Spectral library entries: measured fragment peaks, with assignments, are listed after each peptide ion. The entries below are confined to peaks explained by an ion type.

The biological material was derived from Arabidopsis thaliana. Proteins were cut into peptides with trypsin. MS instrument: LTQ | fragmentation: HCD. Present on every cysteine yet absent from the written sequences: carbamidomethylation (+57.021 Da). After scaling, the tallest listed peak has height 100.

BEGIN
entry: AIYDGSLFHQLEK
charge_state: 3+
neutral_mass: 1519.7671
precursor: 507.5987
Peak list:
120.08[27] (F immonium)
129.10[15] (y1-H2O+)
130.09[10] (y1-NH3+)
136.08[56] (Y immonium)
147.11[19] (y1+)
157.13[98] (a2+)
185.13[17] (b2+)
258.14[100] (y2-H2O+)
276.15[6] (y2+)
371.23[7] (y3-H2O+)
373.17[6] (int. DGSL)
517.30[7] (y4+)
529.79[10] (y9++)
587.30[9] (y10++)
654.36[11] (y5+)
668.83[13] (y11++)
1058.56[7] (y9+)
1173.58[6] (y10+)
END
Probability correct: 99%